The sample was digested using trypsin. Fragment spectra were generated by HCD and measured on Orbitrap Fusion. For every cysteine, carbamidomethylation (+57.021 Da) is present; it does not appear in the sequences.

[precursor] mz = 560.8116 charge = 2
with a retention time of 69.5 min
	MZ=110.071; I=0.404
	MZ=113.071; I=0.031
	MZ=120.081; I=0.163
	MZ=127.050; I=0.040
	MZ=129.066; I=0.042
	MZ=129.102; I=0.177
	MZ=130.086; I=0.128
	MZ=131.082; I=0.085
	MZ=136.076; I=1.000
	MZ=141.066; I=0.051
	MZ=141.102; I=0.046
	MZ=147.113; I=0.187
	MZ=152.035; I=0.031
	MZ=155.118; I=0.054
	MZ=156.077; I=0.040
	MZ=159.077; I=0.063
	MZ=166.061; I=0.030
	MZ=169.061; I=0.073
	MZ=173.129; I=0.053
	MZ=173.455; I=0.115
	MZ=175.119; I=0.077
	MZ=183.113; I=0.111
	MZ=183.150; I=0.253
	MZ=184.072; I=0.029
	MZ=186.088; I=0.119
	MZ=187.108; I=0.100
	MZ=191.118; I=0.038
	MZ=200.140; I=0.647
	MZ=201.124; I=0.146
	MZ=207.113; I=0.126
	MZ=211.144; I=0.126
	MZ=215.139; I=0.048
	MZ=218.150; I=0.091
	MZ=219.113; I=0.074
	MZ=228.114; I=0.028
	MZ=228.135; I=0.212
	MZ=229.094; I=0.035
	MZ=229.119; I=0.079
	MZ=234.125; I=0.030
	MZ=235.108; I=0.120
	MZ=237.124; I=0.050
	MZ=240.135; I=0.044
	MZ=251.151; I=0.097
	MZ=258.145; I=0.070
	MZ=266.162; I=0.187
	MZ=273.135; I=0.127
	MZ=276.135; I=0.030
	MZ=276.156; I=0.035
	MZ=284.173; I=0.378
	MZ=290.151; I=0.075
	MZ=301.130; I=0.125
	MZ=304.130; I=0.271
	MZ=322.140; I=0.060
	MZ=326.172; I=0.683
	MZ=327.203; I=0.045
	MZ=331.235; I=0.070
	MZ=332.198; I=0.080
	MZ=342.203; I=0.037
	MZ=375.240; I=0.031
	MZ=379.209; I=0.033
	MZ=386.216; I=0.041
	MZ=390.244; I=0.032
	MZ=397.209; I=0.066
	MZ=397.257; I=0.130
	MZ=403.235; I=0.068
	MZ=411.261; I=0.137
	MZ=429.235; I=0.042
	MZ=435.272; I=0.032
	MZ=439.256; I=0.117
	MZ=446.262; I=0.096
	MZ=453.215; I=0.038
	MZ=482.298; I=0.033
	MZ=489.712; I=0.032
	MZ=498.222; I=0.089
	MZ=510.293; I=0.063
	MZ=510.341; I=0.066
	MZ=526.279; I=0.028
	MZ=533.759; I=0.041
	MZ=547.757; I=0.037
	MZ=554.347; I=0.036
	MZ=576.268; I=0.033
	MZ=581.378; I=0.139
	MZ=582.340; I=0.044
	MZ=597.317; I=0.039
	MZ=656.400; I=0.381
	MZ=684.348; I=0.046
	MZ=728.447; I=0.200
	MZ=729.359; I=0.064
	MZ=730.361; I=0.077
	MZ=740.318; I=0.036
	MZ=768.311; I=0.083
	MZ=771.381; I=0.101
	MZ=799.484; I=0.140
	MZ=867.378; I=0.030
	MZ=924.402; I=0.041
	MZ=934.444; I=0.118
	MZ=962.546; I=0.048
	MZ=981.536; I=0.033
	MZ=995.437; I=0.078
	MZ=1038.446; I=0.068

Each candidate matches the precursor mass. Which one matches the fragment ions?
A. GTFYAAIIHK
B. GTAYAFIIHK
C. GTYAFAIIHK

The answer is C.

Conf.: high
Annotated peaks:
110.071: imm. H
120.081: imm. F
129.102: y1-H2O
130.086: y1-NH3
131.082: a2
136.076: imm. Y
141.066: b2-H2O
147.113: y1
159.077: b2
266.162: y2-H2O
284.173: y2
290.151: AFA internal
304.130: b3-H2O
322.140: b3
332.198: FAI internal
397.257: y3
403.235: AFAI internal
435.272: AIIH internal
453.215: YAFA internal
510.341: y4
581.378: y5
728.447: y6
799.484: y7
962.546: y8